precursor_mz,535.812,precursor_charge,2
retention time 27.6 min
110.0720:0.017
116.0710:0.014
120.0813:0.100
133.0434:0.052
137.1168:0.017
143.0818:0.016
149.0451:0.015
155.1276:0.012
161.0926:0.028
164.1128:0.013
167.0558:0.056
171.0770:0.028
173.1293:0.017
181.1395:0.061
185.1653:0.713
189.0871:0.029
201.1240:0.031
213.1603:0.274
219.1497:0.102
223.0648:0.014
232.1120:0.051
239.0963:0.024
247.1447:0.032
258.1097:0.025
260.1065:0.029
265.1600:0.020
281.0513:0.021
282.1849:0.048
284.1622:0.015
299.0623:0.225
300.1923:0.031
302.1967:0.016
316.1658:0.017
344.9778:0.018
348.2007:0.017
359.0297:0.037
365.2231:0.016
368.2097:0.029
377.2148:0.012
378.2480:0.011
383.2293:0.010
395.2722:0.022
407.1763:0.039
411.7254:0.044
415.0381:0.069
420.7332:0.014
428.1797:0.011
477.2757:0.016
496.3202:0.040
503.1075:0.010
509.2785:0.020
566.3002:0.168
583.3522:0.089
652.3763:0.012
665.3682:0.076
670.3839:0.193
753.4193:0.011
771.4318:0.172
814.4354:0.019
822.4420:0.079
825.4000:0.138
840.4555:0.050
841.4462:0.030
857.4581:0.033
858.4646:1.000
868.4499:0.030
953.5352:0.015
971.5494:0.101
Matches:
  VLSTSSTLTR(+6.02) (firm, 99%)
Elemental formula: C38[13C]6H81N13O17
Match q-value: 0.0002
Protein match: Integrin beta-4 (ITGB4, P16144)
Residues: 1481-1490
Protein's organism: Homo sapiens
Stretches of unproven order: none
Ion assignments: [(161.0926, "ST-CO internal"), (164.1128, "y1-NH3"), (171.0770, "ST-H2O internal"), (173.1293, "LS-CO internal"), (181.1395, "y1"), (185.1653, "a2"), (189.0871, "ST internal"), (201.1240, "LS internal"), (213.1603, "b2"), (265.1600, "y2-NH3"), (282.1849, "y2"), (300.1923, "b3"), (377.2148, "y7-H2O++"), (378.2480, "y3-NH3"), (383.2293, "b4-H2O"), (395.2722, "y3"), (420.7332, "y8-H2O++"), (477.2757, "y9-H2O++"), (496.3202, "y4"), (583.3522, "y5"), (652.3763, "y6-H2O"), (670.3839, "y6"), (753.4193, "y7-H2O"), (771.4318, "y7"), (840.4555, "y8-H2O"), (858.4646, "y8"), (953.5352, "y9-H2O"), (971.5494, "y9")]

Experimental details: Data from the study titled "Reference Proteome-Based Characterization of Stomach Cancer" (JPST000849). Biological source: Homo sapiens. Conditions of this sample: strain: MKN-74; material: cells; health: stomach cancer; fraction: fraction 7. Proteolysis: trypsin. Fragmentation was carried out by HCD, with Q Exactive as the instrument.